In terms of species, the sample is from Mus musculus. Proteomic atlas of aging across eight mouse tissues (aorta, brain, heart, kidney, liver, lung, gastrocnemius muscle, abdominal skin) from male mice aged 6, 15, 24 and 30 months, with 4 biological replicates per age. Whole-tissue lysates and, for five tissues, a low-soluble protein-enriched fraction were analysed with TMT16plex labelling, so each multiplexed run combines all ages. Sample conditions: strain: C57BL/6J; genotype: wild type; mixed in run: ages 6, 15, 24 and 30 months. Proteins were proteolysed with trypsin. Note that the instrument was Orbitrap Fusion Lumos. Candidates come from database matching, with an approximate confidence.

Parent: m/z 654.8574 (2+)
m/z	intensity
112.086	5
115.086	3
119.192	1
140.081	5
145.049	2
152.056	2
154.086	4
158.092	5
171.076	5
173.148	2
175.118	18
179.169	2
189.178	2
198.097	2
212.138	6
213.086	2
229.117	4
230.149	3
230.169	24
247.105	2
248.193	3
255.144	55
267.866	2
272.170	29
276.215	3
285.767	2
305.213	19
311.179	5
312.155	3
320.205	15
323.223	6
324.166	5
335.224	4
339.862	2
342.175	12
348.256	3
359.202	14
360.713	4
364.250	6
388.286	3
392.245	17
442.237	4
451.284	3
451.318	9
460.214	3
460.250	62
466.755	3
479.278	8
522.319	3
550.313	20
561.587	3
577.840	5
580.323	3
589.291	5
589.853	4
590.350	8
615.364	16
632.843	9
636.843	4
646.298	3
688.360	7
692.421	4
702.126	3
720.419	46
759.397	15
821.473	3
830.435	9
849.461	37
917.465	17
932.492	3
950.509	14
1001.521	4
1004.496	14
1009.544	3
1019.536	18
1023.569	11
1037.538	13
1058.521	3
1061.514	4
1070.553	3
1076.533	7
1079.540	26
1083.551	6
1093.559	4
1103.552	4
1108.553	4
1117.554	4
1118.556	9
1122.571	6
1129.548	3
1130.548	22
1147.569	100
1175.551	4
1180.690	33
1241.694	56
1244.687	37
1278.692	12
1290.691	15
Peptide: [TMTpro]-SSAAVETSPR (firm, 99%)
Chemical formula: C48[13C]7H94N14[15N]2O20
Mass error: -0.3 ppm
Bonds covered: 9 of 9
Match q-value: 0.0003
Residues whose order the peaks leave open: none
Fragment matches: 460.250 y4 | 255.144 y2-NH3 | 720.419 b5 | 849.461 b6 | 272.170 y2 | 550.313 b3 | 305.213 tag ion | 175.118 y1 | 1019.536 b8-H2O | 392.245 b1 | 917.465 y9 | 759.397 y7 | 359.202 y3 | 950.509 b7 | 1037.538 b8 | 342.175 y3-NH3 | 830.435 y8 | 479.278 b2 | 688.360 y6 | 364.250 a1 | 112.086 imm. R-NH3 | 158.092 y1-NH3 | 589.291 y5 | 692.421 a5 | 229.117 int VE | 442.237 y4-H2O | 1009.544 a8 | 932.492 b7-H2O | 522.319 a3 | 451.284 a2